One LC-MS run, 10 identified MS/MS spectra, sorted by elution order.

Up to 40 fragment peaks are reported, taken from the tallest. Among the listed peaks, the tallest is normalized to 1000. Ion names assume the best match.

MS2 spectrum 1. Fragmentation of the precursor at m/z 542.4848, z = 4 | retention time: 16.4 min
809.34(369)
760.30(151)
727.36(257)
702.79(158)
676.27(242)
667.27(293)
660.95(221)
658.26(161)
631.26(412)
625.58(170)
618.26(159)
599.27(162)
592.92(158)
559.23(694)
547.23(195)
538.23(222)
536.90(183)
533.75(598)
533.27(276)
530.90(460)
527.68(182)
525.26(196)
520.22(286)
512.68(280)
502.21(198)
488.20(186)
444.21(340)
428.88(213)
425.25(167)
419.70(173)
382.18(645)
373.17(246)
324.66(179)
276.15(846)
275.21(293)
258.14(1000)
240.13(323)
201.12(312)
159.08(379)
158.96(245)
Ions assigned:
- y2, 276.15
- y4, 520.22
- y5^2+, 324.66
- y6^2+, 382.18
- y9^2+, 547.23
- y11^2+, 676.27
- y13^3+, 536.90
- y15^3+, 618.26
- y16^3+, 660.95
- b4, 444.21
- b5, 559.23
- b12^2+, 702.79
- b13^2+, 760.30
- b15^3+, 592.92
- b16^3+, 631.26
- y2-H2O, 258.14
- y3-H2O, 373.17
- y4-H2O, 502.21
- y8-NH3^2+, 488.20
- y11-H2O^2+, 667.27
- a2, 159.08
- precursor-NH3^4+, 538.23
Candidate: DAKEDEKEETNDDKEDEK (prob. 99%)

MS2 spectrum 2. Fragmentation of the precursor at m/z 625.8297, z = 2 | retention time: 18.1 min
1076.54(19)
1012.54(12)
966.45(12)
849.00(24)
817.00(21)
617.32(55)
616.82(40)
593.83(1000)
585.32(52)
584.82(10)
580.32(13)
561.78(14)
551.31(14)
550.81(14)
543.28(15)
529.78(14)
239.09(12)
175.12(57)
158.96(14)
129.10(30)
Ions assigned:
- y1, 175.12
- y8, 966.45
- y9^2+, 561.78
- b4, 543.28
- b9, 1076.54
- y9-CH4SO^2+, 529.78
- b9-CH4SO, 1012.54
- precursor-CH4SO^2+, 593.83
- precursor-H2O^2+, 616.82
- precursor-NH3^2+, 617.32
Candidate: KREEM(+15.99)SSVLR (prob. 90%)

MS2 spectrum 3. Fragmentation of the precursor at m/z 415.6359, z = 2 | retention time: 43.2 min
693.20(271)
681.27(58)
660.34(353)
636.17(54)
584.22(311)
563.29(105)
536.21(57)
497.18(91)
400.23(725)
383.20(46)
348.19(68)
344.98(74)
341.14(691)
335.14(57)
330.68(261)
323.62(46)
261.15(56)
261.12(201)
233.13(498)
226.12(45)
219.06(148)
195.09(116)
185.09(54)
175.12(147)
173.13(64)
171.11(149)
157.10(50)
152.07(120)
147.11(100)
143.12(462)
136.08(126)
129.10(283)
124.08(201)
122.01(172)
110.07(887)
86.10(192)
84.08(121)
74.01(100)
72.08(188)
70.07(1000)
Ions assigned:
- y1, 147.11
- y2, 261.15
- y3, 348.19
- y4, 497.18
- y5, 584.22
- y6, 681.27
- y6^2+, 341.14
- y1-H2O, 129.10
- a1, 122.01
- a2, 219.06
- immonium P, 70.07
- immonium K-NH3, 84.08
Candidate: C[+45.9877]PSC[+45.9877]SNK (prob. 90%)

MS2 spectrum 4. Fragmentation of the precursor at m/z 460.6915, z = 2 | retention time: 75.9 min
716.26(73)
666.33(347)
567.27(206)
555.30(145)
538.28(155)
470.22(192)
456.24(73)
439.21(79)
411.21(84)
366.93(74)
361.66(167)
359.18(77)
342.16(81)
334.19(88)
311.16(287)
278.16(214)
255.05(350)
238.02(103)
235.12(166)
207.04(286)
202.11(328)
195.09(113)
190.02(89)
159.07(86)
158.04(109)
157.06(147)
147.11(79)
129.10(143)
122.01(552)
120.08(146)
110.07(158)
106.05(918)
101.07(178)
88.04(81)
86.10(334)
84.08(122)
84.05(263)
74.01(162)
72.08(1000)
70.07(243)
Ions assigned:
- y1, 106.05
- y2, 255.05
- b3, 334.19
- b5, 538.28
- b6, 666.33
- y1-H2O, 88.04
- internal-HG, 195.09
- internal-PH, 235.12
- internal-HGF, 342.16
- internal-PHGF, 439.21
- internal-HGFQ, 470.22
- internal-PHGFQ, 567.27
- internal-PHGFQC[+45.9877], 716.26
- immonium P, 70.07
- immonium V, 72.08
- immonium Q-NH3, 84.05
- immonium Q, 101.07
- immonium H, 110.07
- immonium F, 120.08
Candidate: VPHGFQC[+45.9877]S (prob. 90%)

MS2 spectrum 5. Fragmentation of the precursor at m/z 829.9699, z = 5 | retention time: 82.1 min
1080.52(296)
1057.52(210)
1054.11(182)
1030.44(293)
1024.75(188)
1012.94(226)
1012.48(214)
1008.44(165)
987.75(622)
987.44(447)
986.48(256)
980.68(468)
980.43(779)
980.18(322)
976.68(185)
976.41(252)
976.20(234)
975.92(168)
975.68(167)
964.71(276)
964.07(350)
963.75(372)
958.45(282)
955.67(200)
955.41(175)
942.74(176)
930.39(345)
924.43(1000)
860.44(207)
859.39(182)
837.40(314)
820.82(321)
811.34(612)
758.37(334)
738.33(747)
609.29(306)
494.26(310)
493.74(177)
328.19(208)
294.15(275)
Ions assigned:
- y2, 294.15
- y4, 494.26
- y5, 609.29
- y6, 738.33
- y7, 837.40
- y8, 924.43
- y10, 1080.52
- y26^3+, 963.75
- y28^3+, 1030.44
- y29^3+, 1054.11
- b3, 328.19
- b9, 986.48
- b9^2+, 493.74
- b10, 1057.52
- y8-CH4SO, 860.44
Candidate: VEVTKDEGQAEATNM(+15.99)DEDADGKKEQTDDGVSVEDTVM(+15.99)K (prob. 90%)

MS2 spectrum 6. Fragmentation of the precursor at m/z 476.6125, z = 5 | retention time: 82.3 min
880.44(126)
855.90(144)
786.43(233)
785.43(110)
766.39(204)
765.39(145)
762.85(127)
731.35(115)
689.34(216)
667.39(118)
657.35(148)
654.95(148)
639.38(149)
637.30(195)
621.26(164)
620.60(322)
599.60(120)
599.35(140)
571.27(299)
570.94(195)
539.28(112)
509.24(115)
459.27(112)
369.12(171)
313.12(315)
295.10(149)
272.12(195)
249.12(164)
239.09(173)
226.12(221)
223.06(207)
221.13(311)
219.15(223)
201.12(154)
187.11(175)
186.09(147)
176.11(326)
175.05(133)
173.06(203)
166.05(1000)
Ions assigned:
- y4, 539.28
- y5^3+, 226.12
- y11^2+, 689.34
- y12^2+, 762.85
- y14^2+, 855.90
- y14^3+, 570.94
- y15^3+, 620.60
- b2, 173.06
- b3, 272.12
- y14^3+ 13C, 571.27
Candidate: GDVFTC[+45.9877]SVM[+15.9949]HEALHNHYTQK (prob. 90%)

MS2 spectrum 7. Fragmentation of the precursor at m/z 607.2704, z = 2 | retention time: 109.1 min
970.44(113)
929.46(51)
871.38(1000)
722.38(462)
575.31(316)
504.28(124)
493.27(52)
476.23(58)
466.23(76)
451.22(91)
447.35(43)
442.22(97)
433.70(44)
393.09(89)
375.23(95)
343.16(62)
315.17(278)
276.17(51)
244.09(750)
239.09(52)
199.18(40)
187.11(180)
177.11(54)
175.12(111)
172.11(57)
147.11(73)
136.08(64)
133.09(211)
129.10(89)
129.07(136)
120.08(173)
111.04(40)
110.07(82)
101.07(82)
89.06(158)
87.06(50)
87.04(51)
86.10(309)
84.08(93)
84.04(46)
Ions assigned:
- y1, 175.12
- y2, 276.17
- y3, 375.23
- y4, 504.28
- y5, 575.31
- y6, 722.38
- y7, 871.38
- y8, 970.44
- b2, 129.07
- b3, 244.09
- b4, 343.16
- a2, 101.07
- a4, 315.17
- immonium E-H2O, 84.04
- immonium F, 120.08
Candidate: AGDVC[+45.9877]FAEVTR (prob. 90%)

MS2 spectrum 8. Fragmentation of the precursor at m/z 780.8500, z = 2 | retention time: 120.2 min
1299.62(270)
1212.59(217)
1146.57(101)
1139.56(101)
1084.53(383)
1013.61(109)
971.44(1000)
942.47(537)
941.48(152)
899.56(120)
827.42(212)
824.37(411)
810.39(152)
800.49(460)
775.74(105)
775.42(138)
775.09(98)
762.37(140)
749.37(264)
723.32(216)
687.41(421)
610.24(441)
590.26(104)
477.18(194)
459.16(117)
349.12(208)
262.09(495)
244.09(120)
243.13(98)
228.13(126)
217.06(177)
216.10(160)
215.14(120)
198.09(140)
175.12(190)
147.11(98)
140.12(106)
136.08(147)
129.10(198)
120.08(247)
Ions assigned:
- y1, 175.12
- y5, 610.24
- y6, 723.32
- y7, 824.37
- y8, 971.44
- y9, 1084.53
- y10, 1212.59
- y11, 1299.62
- b2, 262.09
- b3, 349.12
- b4, 477.18
- b5, 590.26
- b2-CH4SO, 198.09
- b4-H2O, 459.16
- internal-TL, 215.14
- internal-SQ, 216.10
- immonium F, 120.08
Candidate: M[+15.9949]NSQIFTLGC[+45.9877]TQR (prob. 90%)

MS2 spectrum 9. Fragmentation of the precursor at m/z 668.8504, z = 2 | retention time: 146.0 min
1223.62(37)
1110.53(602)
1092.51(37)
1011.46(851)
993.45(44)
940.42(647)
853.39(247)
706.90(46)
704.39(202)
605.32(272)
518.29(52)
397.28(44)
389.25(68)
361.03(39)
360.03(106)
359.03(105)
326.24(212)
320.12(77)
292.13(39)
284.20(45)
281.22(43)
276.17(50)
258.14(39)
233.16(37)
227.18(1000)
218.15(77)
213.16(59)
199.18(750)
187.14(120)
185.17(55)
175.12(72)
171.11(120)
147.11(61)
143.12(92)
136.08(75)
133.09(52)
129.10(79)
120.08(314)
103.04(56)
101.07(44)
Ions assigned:
- y1, 175.12
- y2, 276.17
- y3, 389.25
- y4, 518.29
- y5, 605.32
- y6, 704.39
- y7, 853.39
- y8, 940.42
- y9, 1011.46
- y10, 1110.53
- y11, 1223.62
- b2, 227.18
- b3, 326.24
- b4, 397.28
- y9-H2O, 993.45
- y10-H2O, 1092.51
- a2, 199.18
- internal-VA-CO, 143.12
- internal-VA, 171.11
- internal-LV-CO, 185.17
- internal-LV, 213.16
- internal-VAS, 258.14
- internal-LVA, 284.20
Candidate: LLVASC[+45.9877]VSEITR (prob. 90%)

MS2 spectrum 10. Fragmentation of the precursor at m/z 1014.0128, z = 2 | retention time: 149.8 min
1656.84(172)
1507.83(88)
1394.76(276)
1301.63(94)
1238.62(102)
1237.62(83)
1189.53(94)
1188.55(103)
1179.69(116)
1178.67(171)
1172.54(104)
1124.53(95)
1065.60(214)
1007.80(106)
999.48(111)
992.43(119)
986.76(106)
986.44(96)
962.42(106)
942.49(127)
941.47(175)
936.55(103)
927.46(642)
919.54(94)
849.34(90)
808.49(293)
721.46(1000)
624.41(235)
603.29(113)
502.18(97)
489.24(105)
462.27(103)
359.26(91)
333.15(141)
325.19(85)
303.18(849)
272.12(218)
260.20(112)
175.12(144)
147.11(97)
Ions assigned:
- y1, 147.11
- y2, 260.20
- y3, 359.26
- y6, 624.41
- y7, 721.46
- y8, 808.49
- y9, 936.55
- y10, 1065.60
- y11, 1178.67
- y13, 1394.76
- y14, 1507.83
- y15, 1656.84
- b3, 272.12
- b8, 849.34
- b9, 962.42
- b5-H2O, 502.18
- internal-PPPAV, 462.27
Candidate: EAAVC[+45.9877]LSELEQSPPPAVLK (prob. 90%)

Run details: Organism(s): Arabidopsis thaliana. Conditions of this sample: material: seedling nuclei; time: 10 days old; genotype: DEK3 T313D-GFP (phospho-mimic); treatment: GFP immunoprecipitation; extract: anti-GFP pull-down of cross-linked nuclear extract. The digest was prepared with trypsin. Setup: Q Exactive, HCD.